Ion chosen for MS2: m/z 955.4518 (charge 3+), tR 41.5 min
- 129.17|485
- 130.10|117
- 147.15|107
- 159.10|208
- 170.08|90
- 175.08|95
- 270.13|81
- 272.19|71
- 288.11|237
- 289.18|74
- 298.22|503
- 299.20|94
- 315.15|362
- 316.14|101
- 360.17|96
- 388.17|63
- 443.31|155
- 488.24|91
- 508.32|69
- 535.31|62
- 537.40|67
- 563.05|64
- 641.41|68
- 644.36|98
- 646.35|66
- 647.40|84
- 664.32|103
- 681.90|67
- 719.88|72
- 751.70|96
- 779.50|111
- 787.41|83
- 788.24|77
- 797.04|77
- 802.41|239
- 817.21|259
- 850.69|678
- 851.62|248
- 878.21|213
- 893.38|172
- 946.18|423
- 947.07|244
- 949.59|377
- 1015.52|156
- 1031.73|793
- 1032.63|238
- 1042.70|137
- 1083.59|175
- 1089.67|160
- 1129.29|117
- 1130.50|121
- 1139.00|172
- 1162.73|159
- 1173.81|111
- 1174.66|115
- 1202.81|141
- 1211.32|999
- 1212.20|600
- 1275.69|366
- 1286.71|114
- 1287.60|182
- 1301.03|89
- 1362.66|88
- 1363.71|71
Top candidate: WKKPFDPENTEEAEFHVDESTTVK at M+1 (confidence 50%) or WKKPFDPEN[Deamidated]TEEAEFHVDESTTVK (confidence 35%)
A deamidated peptide is hard to tell from a heavier isotope of the unmodified one.
Measured neutral mass: 2863.334 Da (M+1 peak)
Peak annotations for the first candidate:
1211.32  y21++
1031.73  y18++
850.69  y22+++
298.22  b2-NH3+
129.17  y1-H2O+
315.15  b2+
802.41  b6+
159.10  imm W
893.38  y23+++
1162.73  y20++
1015.52  y9+
443.31  b3+
779.50  y7+
147.15  y1+
664.32  y6+
751.70  b12++
1301.03  b22-NH3++ or b22-H2O++
1362.66  y12+
647.40  y6-NH3+
1363.71  y12+ M+1
508.32  y9++
681.90  y12++
535.31  y5+

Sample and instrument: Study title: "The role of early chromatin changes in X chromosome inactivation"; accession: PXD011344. organism=Mus musculus. Recorded for this sample: strain: TX1072 female embryonic stem cell line or derived clone; material: embryonic stem cell nuclear extract; extract: anti-FLAG immunoprecipitation, on-bead digest. Digested with trypsin. Instrument: Orbitrap Fusion (fragmentation by HCD). Fragment m/z values are accurate only to about 0.5.